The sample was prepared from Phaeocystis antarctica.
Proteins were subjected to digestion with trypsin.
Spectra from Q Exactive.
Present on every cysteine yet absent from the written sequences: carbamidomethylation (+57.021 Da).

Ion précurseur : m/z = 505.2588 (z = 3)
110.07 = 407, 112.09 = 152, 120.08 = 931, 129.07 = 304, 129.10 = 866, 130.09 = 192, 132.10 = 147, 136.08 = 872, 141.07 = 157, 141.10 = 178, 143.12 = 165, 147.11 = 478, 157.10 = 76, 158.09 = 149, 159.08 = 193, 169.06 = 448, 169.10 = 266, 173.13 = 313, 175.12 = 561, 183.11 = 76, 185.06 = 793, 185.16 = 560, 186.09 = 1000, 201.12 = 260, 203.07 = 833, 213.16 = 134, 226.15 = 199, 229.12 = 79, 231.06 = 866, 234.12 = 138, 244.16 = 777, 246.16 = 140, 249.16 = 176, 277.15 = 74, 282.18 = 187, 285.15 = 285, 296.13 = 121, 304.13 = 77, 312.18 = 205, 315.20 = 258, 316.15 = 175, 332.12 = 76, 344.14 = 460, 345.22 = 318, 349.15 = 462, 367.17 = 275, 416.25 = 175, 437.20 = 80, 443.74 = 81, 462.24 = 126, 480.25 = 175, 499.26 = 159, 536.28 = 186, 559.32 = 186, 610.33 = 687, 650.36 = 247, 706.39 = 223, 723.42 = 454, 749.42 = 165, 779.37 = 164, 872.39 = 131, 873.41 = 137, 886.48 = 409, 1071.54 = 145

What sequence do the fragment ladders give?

The neutral mass is 1512.755 Da for the 3+ precursor at m/z 505.2588.

y series read C-terminus first; origin at water plus a proton (19.018):
y1 147.11: +128.09 = K
y2 244.16: +97.05 = P
y3 315.20: +71.04 = A
y4 416.25: +101.05 = T
y6 610.33: +194.08 = a gap that fits G + H (order open)
y7 723.42: +113.09 = L/I
y8 886.48: +163.06 = Y
y(n) 1071.54: +185.06 = residues not identified by this step
Beyond the last y ion, up to the whole peptide (MH+): 442.22 = residues not identified by this step

We read the b series from the N-terminus, starting from a proton (1.007):
b2 231.06: +230.05 = a gap consistent with D + D
b3 344.14: +113.08 = L/I

The complement of y 1071.54 lies 99.09 from b 344.14: V

That gives [230.05 Da]LV[185.06 Da]YL[194.08 Da]TAPK; these steps do not settle the rest. L is written for L/I.

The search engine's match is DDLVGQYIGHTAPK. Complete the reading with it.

The gap of 230.05 is DD, calculated 230.054.
The gap of 185.06 is GQ, calculated 185.080.
The gap of 194.08 is GH, calculated 194.080.
The peptide's calculated mass is 1512.757 Da.

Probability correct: 99%
Ions assigned:
mz,ion
136.08,Y immonium
129.10,y1-H2O
231.06,b2
203.07,a2
244.16,y2
610.33,y6
147.11,y1
349.15,internal-GQY
344.14,b3
723.42,y7
886.48,y8
110.07,H immonium
285.15,internal-VGQ
367.17,internal-GHTA
315.20,y3
706.39,y7-NH3
226.15,y2-H2O
130.09,y1-NH3
536.28,y10^2
316.15,a3
416.25,y4
499.26,p-H2O^3
1071.54,y10
296.13,internal-GHT
443.74,y8^2
277.15,y5^2